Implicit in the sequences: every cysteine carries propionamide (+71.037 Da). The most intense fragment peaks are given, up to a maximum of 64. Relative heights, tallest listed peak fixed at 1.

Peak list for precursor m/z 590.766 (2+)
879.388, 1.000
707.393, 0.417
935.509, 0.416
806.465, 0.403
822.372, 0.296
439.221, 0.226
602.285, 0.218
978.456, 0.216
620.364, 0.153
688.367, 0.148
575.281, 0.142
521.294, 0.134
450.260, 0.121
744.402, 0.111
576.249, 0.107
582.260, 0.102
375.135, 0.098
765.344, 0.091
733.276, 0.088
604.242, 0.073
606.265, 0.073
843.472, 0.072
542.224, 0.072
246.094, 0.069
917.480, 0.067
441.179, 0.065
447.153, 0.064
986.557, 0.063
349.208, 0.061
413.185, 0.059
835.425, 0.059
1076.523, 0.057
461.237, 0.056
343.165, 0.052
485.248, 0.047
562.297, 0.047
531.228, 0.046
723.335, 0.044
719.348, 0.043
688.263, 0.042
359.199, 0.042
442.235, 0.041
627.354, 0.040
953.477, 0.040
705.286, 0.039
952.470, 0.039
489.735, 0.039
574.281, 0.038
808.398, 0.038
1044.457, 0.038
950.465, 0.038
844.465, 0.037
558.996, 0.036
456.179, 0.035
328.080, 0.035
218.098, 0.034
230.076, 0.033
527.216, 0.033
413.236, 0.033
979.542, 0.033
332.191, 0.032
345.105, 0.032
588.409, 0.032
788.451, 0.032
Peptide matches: {"SDVGGYYYEK": "99%"}
Calculated monoisotopic mass: 1179.5084 Da | Residues the ladder does not order: S1-D2, Y8-K10
Fragment ions:
- y3, 439.221
- y4, 602.285
- y5, 765.344
- y6, 822.372
- y7, 879.388
- y8, 978.456
- y8^2, 489.735
- internal GGYY, 441.179
- internal YYE, 456.179

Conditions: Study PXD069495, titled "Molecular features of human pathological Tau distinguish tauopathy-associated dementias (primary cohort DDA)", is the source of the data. Organism(s): Homo sapiens. Conditions of this sample: material: cerebral cortex; clinical group: Alzheimer disease; extract: sarkosyl-insoluble fraction. Proteolytic enzyme: trypsin. MS/MS acquired on timsTOF Pro.